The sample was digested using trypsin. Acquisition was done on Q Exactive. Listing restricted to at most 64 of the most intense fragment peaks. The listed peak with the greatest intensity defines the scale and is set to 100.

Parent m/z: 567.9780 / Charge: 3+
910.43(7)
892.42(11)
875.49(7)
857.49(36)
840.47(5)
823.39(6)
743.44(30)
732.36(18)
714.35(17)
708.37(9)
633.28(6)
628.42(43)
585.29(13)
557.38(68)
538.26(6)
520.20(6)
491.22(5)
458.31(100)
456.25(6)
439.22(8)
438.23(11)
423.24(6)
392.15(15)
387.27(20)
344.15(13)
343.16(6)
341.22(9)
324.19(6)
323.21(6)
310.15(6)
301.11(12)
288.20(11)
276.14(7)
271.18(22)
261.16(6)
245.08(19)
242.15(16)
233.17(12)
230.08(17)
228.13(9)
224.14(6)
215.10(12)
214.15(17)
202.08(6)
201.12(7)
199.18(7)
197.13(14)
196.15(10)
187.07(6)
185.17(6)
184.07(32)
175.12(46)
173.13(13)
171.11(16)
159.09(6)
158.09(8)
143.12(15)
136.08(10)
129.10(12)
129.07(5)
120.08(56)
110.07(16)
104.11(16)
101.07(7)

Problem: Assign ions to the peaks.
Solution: {"175.12": "y1", "288.20": "y2", "387.27": "y3", "458.31": "y4", "557.38": "y5", "628.42": "y6", "743.44": "y7", "857.49": "y8", "242.15": "b2", "341.22": "b3", "456.25": "b4", "585.29": "b5", "732.36": "b6", "158.09": "y1-NH3", "271.18": "y2-NH3", "840.47": "y8-NH3", "224.14": "b2-H2O", "323.21": "b3-H2O", "324.19": "b3-NH3", "438.23": "b4-H2O", "439.22": "b4-NH3", "714.35": "b6-H2O", "101.07": "a1", "214.15": "a2", "143.12": "AV-CO internal", "171.11": "AV internal", "187.07": "DA internal", "202.08": "ND-CO internal", "215.10": "VD internal", "228.13": "IN internal", "230.08": "ND internal", "233.17": "FI-CO internal", "245.08": "DE internal", "261.16": "FI internal", "301.11": "NDA internal", "343.16": "IND internal", "344.15": "VDE internal", "392.15": "DEF internal", "491.22": "VDEF internal", "120.08": "imm(F)"}

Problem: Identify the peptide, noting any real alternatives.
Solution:
1) QIVDEFINDAVAVIR (99%)

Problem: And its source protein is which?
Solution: Oxidoreductase (NCU09931, F5H9K1), residues 353 to 367.

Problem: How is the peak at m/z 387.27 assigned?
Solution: m/z 387.27 is y3: the last 3 residues (VIR), charge 1+.

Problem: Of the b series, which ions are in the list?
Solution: b2, b3, b4, b5 and b6.

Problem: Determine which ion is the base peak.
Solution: Peak at m/z 458.31, assigned y4: the last 4 residues (AVIR), charge 1+.